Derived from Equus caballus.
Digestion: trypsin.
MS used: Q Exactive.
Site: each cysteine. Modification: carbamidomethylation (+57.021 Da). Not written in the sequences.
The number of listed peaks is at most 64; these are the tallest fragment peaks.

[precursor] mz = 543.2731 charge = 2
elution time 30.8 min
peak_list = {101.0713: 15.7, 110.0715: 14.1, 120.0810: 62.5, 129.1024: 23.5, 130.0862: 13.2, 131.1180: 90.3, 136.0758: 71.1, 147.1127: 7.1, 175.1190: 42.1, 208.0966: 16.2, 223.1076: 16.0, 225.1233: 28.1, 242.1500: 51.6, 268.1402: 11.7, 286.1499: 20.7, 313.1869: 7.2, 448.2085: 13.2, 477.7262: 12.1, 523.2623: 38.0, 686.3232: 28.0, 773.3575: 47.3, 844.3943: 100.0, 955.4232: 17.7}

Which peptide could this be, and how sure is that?
LQASYGYQR
Est. probability: 0.99

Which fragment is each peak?
imm Q 101.0713, imm Y 136.0758, y1 175.1190, b2-17 225.1233, b2 242.1500, y2-17 286.1499, b3 313.1869, y8-18(2+) 477.7262, y4 523.2623, y5 686.3232, y6 773.3575, y7 844.3943, y8-17 955.4232

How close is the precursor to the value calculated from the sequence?
Theory gives m/z 543.2724; the error is then +1.4 ppm.

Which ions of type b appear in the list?
b2 and b3.

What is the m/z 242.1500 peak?
m/z 242.1500 represents b2, namely the first 2 residues (LQ), charge 1+.